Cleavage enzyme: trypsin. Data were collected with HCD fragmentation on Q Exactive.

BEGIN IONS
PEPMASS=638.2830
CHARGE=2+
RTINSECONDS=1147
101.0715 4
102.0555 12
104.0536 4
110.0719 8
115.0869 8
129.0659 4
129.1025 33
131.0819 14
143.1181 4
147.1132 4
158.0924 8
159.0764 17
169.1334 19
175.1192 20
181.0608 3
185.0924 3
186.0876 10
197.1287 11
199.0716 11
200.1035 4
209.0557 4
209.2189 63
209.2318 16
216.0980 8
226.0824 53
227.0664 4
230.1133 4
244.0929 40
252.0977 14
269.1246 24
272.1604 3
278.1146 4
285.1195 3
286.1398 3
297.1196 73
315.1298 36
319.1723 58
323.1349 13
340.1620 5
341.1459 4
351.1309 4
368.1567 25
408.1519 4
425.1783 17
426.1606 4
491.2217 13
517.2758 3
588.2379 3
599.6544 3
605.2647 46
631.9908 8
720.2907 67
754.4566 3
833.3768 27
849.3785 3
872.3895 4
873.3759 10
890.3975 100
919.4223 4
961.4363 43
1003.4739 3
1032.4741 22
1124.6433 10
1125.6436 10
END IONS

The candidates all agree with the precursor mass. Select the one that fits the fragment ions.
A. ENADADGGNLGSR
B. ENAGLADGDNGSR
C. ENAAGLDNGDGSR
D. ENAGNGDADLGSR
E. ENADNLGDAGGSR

ENAAGLDNGDGSR, labeled C. The matched b and y ions number 6 for A, 8 for B, 11 for C, 6 for D and 6 for E.

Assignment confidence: near certain, 99%
What each peak is: 175.12: y1; 319.17: y3; 491.22: y5; 605.26: y6; 720.29: y7; 833.38: y8; 890.40: y9; 961.44: y10; 1032.47: y11; 244.09: b2; 315.13: b3; 158.09: y1-NH3; 588.24: y6-NH3; 872.39: y9-H2O; 873.38: y9-NH3; 226.08: b2-H2O; 227.07: b2-NH3; 297.12: b3-H2O; 368.16: b4-H2O; 425.18: b5-H2O; 426.16: b5-NH3; 102.06: a1; 216.10: a2; 101.07: int. AG-CO; 129.07: int. AG; 186.09: int. NA; 200.10: int. AAG; 286.14: int. GLD